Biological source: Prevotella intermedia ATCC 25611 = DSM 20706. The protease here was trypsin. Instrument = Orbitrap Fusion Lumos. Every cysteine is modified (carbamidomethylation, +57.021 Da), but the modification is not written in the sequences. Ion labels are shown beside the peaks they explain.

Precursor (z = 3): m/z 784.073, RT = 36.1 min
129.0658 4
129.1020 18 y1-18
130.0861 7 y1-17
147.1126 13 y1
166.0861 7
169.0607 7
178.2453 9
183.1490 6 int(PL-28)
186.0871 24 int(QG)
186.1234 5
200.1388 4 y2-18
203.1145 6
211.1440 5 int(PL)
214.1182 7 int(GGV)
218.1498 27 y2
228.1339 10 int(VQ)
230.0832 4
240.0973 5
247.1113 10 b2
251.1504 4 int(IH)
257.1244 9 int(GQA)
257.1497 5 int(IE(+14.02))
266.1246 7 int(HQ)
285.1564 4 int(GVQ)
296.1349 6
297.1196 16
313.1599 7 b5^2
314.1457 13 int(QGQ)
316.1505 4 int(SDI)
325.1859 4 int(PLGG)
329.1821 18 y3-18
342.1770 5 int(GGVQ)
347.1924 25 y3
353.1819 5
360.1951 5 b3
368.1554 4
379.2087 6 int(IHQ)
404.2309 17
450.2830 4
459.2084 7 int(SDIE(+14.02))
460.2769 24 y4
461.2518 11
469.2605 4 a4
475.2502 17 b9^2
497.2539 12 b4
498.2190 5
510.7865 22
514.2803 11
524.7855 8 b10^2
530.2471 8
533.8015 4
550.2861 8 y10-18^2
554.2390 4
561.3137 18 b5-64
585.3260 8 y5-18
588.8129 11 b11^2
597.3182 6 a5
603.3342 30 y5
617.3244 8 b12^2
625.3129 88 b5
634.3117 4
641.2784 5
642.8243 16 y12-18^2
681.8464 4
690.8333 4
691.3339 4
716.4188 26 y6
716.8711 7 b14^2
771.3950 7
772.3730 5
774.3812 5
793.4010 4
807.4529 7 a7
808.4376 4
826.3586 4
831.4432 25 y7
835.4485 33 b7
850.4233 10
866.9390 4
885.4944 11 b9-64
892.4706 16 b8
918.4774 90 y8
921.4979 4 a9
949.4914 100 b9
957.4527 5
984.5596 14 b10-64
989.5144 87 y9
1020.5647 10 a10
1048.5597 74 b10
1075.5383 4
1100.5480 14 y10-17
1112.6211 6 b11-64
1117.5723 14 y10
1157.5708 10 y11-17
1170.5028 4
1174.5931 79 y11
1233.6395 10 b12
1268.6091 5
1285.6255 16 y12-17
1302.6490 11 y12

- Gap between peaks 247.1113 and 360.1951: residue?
  The residue matching the gap of 113.0838 is leucine or isoleucine (L/I), residue mass 113.0841.

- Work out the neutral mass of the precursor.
  2349.197 Da. Working: subtract the proton mass 1.00728 from the m/z, then multiply by 3.

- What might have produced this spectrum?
  * VM(+15.99)IHQPLGGVQGQASDIE(+14.02)IEAK: 90%